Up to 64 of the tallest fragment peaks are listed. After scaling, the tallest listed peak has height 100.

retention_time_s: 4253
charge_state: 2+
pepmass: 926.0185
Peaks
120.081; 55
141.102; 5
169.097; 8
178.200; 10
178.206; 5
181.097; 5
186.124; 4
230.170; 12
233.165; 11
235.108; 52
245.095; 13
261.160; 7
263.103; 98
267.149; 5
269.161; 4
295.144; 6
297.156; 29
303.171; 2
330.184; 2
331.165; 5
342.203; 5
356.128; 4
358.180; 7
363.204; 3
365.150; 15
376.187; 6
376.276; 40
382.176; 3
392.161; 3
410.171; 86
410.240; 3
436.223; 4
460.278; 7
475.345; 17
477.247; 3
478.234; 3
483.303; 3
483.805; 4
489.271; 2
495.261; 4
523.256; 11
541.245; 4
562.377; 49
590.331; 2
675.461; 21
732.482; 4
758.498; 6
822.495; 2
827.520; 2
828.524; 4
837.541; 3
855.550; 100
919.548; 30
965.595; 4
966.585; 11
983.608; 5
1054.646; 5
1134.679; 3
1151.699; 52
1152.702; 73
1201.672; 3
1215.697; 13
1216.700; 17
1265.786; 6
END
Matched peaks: y1 +K[TMT6plex] 376.276 | y2 +V 475.345 | y3 +S 562.377 | y4 +I 675.461 | y5 +M[Oxidation] 822.495 | y6 +P 919.548 | y9 +PAQ 1215.697 | b2 +DF 263.103 | b3 +F 410.171 | b4 +L 523.256 | y5-CH4SO 758.498 | y6-CH4SO 855.550 | y7-CH4SO 983.608 | y8-CH4SO 1054.646 | y9-CH4SO 1151.699 | b2-H2O 245.095 | b3-H2O 392.161 | a2 235.108 | a3 382.176 | a4 495.261 | PA-CO internal 141.102 | PA internal 169.097 | FL-CO internal 233.165 | FL internal 261.160 | FF-CO internal 267.149 | FF internal 295.144 | PAQ internal 297.156 | PM[Oxidation]I internal 358.180 | LPAQ internal 410.240 | PAQPM[Oxidation] internal 541.245 | immonium F 120.081 | whole tag 230.170 | y9-CH4SO M+1 1152.702 | y9 M+1 1216.700
Sequence: DFFLLPAQPM[Oxidation]ISVK[TMT6plex]
Probability: 99%
Not ruled out: nothing close
Modifications: oxidation on M10 and a TMT 6/10/11-plex tag on K14
Precursor mass error: +0.5 ppm
Matched intensity: 86%
Cleavages seen: 10 of 13

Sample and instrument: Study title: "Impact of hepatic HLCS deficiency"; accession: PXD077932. Derived from Mus musculus. Experimental condition: run type: fraction series; material: liver; genotype: Hlcs floxed; time: 24 h fasted; tmt mix: eGFP-injected control and iCre-injected Hlcs liver knockout; fraction: 7. The proteins were cleaved with trypsin. Mass spectrometer: Orbitrap Fusion Lumos. Fragmentation method: HCD.